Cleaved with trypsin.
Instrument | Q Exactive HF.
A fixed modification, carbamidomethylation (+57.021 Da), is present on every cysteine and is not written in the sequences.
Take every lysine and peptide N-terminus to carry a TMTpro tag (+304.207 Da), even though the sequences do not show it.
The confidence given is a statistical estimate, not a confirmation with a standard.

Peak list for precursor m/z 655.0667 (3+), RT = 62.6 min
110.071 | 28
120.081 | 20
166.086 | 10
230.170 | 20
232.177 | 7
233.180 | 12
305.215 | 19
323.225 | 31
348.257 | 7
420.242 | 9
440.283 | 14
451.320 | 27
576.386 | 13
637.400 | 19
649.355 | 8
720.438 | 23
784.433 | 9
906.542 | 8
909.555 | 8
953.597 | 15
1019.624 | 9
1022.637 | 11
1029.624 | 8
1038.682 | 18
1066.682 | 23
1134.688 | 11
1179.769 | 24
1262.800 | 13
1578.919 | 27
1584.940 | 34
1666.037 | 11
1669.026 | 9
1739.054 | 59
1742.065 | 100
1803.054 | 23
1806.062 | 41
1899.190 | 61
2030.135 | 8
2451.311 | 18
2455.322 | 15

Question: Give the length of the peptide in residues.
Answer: 8 residues in total.

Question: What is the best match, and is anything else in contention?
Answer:
1) DKTIIM(ox)WK	99%

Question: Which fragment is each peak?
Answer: y1 at 451.32; b5 at 1179.77; b4 at 1066.68; y3-CH4SO at 720.44; intact tag at 305.22; y2 at 637.40; a4 at 1038.68; b3 at 953.60; b6-CH4SO at 1262.80; b1 at 420.24; y3 at 784.43

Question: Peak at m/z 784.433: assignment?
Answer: At m/z 784.433 the ion is y3, which denotes the last 3 residues (MWK), charge 1+.

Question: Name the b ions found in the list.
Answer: b1, b3, b4 and b5.

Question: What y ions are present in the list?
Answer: y1, y2 and y3.

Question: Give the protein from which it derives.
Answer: Small ribosomal subunit protein RACK1 (Rack1, P63245), residues 37 to 44.